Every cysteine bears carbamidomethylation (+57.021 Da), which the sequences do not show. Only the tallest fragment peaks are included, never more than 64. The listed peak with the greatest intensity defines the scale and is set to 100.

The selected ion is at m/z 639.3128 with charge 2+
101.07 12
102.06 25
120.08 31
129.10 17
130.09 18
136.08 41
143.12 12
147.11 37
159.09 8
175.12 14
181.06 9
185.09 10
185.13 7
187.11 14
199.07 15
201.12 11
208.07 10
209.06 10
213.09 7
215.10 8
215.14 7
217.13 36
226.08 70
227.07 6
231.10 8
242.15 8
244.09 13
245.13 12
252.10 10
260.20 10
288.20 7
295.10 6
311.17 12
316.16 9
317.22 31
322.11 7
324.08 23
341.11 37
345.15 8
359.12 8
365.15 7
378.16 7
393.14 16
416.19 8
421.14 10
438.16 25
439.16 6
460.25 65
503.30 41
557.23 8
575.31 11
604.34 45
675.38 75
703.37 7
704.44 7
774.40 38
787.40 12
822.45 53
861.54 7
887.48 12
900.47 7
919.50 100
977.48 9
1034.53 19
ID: ENDPFATWGLK (prob. 0.99)
Elemental formula: C59H84N14O18; Theoretical neutral mass: 1276.6088 Da; Error: +1.8 ppm; Explained intensity: 67%; Cleavages seen: 9 of 10; Stretches of unproven order: E1-N2
Labelled peaks: y8 919.50 | y6 675.38 | b2-H2O 226.08 | y8^2 460.25 | y7 822.45 | y5 604.34 | y4 503.30 | b3-H2O 341.11 | y1 147.11 | internal PF-CO 217.13 | y3 317.22 | immonium F 120.08 | a1 102.06 | b4-H2O 438.16 | y9 1034.53 | y1-NH3 130.09 | y1-H2O 129.10 | b2 244.09 | internal PF 245.13 | internal DP-CO 185.09 | y2 260.20 | internal PFA 316.16 | b3 359.12 | immonium W 159.09 | internal TWG 345.15 | internal ATWG 416.19 | internal DP 213.09 | b2-NH3 227.07

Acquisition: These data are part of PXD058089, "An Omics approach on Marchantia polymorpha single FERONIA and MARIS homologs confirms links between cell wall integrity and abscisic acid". Sample: Marchantia polymorpha. Conditions of this sample: run type: fraction series; material: thallus with rhizoids; pooled conditions: Tak-1, Tak-2, Mpfer-1, Mpmri-1; extract: strong cation exchange fractionation; fraction: SCX fraction 5. Proteins were subjected to digestion with trypsin. Peptides were fragmented with HCD and the spectra were recorded on Q Exactive Plus.